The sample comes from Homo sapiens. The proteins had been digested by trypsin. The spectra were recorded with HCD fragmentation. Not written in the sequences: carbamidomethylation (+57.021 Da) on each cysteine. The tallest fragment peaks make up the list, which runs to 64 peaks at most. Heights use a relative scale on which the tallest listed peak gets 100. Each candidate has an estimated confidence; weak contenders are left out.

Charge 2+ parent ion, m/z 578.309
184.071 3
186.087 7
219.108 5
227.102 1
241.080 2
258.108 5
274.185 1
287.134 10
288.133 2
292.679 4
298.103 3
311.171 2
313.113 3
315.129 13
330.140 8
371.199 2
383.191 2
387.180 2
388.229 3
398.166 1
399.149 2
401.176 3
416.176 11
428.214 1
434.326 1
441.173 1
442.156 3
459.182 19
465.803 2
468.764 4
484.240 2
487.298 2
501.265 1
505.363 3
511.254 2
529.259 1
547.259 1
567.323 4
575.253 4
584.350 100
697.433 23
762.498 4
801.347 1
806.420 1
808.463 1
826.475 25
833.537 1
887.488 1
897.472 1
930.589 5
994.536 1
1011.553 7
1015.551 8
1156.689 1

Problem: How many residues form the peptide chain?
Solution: Length: 10 residues.

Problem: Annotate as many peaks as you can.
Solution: 274.185 -> y2, 388.229 -> y3, 487.298 -> y4, 584.350 -> y5, 292.679 -> y5(2+), 697.433 -> y6, 826.475 -> y7, 1011.553 -> y9, 330.140 -> b3, 459.182 -> b4, 371.199 -> y3-NH3, 567.323 -> y5-NH3, 808.463 -> y7-H2O, 468.764 -> y8-H2O(2+), 994.536 -> y9-NH3, 184.071 -> b2-H2O, 313.113 -> b3-NH3, 441.173 -> b4-H2O, 442.156 -> b4-NH3, 186.087 -> internal-GQ, 258.108 -> internal-QE, 311.171 -> internal-PVN, 315.129 -> internal-GQE, 428.214 -> internal-GQEI

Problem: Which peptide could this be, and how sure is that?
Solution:
#1 (carb)-TGQEIPVNVR (99%)

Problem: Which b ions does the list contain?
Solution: b3 and b4.

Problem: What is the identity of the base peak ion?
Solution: m/z 584.350 is identified as y5, representing the last 5 residues (PVNVR), charge 1+.

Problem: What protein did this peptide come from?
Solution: Cytosolic non-specific dipeptidase (CNDP2, Q96KP4), residues 150 to 159.

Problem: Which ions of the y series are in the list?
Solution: y2, y3, y4, y5, y6, y7 and y9.